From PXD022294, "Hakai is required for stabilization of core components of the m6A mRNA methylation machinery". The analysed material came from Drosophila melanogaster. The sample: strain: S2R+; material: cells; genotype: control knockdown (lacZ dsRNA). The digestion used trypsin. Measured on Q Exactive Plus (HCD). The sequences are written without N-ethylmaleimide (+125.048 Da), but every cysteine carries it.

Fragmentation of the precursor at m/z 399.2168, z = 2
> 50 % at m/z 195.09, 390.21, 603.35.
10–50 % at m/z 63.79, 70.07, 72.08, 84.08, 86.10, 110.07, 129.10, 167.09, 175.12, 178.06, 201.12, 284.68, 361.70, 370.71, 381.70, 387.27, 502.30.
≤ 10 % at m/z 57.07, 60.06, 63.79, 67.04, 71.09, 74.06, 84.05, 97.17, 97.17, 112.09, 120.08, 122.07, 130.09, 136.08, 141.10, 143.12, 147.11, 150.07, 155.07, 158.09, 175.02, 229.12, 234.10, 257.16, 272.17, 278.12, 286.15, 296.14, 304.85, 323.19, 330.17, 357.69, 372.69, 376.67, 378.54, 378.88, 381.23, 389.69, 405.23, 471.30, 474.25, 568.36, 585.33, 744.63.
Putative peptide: GHTDLVR
Certainty: possible, 50%
Alternatives: GHTDIVR (possible, 50%)
I/L variants: identical fragment masses.
Neutral mass: 796.419 Da
Peak assignments under the best match: 72.08 [imm V], 74.06 [imm T], 86.10 [imm L/I], 110.07 [imm H], 112.09 [imm R-NH3], 158.09 [y1-NH3], 167.09 [a2], 175.12 [y1], 195.09 [b2], 201.12 [internal DL-CO], 229.12 [internal DL], 257.16 [y2-NH3], 278.12 [b3-H2O], 296.14 [b3], 330.17 [internal TDL], 361.70 [y6-H2O^2], 370.71 [y6^2], 387.27 [y3], 390.21 [p-H2O^2], 502.30 [y4], 585.33 [y5-H2O], 603.35 [y5]